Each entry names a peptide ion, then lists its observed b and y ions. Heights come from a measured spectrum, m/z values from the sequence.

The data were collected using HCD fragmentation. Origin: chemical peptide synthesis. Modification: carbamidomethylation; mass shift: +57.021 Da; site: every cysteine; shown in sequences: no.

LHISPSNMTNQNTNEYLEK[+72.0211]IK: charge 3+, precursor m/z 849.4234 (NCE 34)
251.150,100.0 [b2] 364.234,42.3 [b3] 865.503,37.4 [y6] 702.440,34.5 [y5] 460.313,33.0 [y3] 749.394,32.8 [b7] 589.356,29.1 [y4] 147.113,28.0 [y1]
451.266,26.9 [b4] 1108.589,24.4 [y8] 880.435,23.7 [b8] 1209.636,21.3 [y9] 994.546,17.7 [y7] 260.197,15.4 [y2] 1323.679,15.4 [y10] 981.482,11.0 [b9]
375.201,10.5 [b7^2] 1095.525,10.3 [b10] 1223.584,6.8 [b11] 433.255,6.6 [y6^2] 841.384,6.0 [b15^2] 1565.781,5.0 [y12] 318.179,4.6 [b6^2] 635.351,4.3 [b6]
1337.627,3.5 [b12] 612.296,3.2 [b11^2] 1451.738,3.2 [y11] 440.721,3.0 [b8^2] 491.245,2.3 [b9^2] 548.319,1.7 [b5]

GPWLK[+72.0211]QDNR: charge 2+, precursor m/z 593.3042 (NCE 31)
732.363,100.0 [y5] 155.081,82.2 [b2] 845.448,81.9 [y6] 341.161,66.6 [b3] 289.162,58.0 [y2] 532.247,51.8 [y4] 1031.527,42.3 [y7] 175.119,37.5 [y1]
454.245,17.8 [b4] 564.793,16.5 [y8^2] 404.189,14.8 [y3] 654.361,6.7 [b5] 897.446,4.2 [b7] 516.267,3.7 [y7^2] 506.248,2.4 [b8^2] 423.227,1.9 [y6^2]
782.420,1.4 [b6] 449.227,1.3 [b7^2] 366.685,1.0 [y5^2]

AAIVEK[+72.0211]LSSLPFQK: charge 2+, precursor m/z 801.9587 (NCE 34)
519.293,100.0 [y4] 256.166,31.3 [b3] 806.441,30.6 [y7] 919.525,21.8 [y8] 1248.683,18.5 [y10] 1119.641,13.4 [y9] 275.171,12.3 [y2] 1347.752,10.5 [y11]
684.393,10.1 [b6] 719.409,10.0 [y6] 632.377,9.7 [y5] 422.240,7.4 [y3] 355.234,7.0 [b4] 147.113,5.6 [y1] 797.477,4.8 [b7] 484.277,4.8 [b5]
143.081,4.0 [b2] 486.274,1.3 [b9^2] 560.324,0.7 [y9^2] 884.509,0.7 [b8] 1460.836,0.6 [y12]